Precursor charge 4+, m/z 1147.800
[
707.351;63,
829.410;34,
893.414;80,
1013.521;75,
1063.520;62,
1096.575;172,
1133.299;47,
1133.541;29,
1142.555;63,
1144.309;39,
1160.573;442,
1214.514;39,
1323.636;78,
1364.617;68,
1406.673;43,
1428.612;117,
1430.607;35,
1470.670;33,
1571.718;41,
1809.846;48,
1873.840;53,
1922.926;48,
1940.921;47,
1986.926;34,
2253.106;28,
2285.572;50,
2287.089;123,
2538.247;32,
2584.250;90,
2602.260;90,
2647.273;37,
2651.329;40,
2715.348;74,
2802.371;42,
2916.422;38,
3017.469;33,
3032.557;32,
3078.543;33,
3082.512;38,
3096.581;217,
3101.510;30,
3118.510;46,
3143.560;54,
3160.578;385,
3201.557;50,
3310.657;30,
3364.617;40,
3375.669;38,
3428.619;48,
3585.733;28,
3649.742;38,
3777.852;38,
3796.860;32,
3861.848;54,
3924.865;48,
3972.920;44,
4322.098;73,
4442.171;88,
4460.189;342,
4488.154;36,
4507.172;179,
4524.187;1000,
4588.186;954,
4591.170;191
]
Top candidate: TTFNSIM[Oxidation]KC[Carbamidomethyl]DVDIRKDLYANTVLSGGTTM[Dioxidation]YPGIADRMQKE
P(correct): 0.20
Also possible: TTFNSIM[Oxidation]KC[Carbamidomethyl]DVDIRKDLYANTVLSGGTTMYPGIADRM[Dioxidation]QKE (confidence 0.15); anything else (confidence 0.65)
Observed mass: 4587.171 Da
Ions assigned under the best match: {"1470.670": "y(12)", "1571.718": "y(13)", "1873.840": "y(17)", "1986.926": "y(18)", "3160.578": "y(28)", "3649.742": "y(32)", "3777.852": "y(33)", "3924.865": "y(34)", "1214.514": "b(10)", "1428.612": "b(12)", "1940.921": "b(16)", "2602.260": "b(22)", "2715.348": "b(23)", "2802.371": "b(24)", "2916.422": "b(26)", "3017.469": "b(27)", "3118.510": "b(28)", "3143.560": "y(28)-NH3", "4322.098": "y(38)-CH4SO", "1364.617": "b(12)-CH4SO", "2584.250": "b(22)-H2O", "3101.510": "b(28)-NH3", "4588.186": "precursor"}

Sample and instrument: The sample was taken from Homo sapiens. Affinity- and ion-exchange-purified Sgk3 was reduced, alkylated with iodoacetamide, digested with GluC in urea/ammonium bicarbonate, and desalted on C18 stagetips. Nano-LC on a C18 column with a 60 min gradient, then data-dependent HCD on a Q Exactive HF or HF-X. Sample details: strain: HEK 293T cells (expression host); material: purified recombinant Sgk3 protein; extract: GluC digest. Protein digestion was performed with Glu-C. Fragment m/z values are singly charged equivalents where a charge could be assigned, and as recorded otherwise.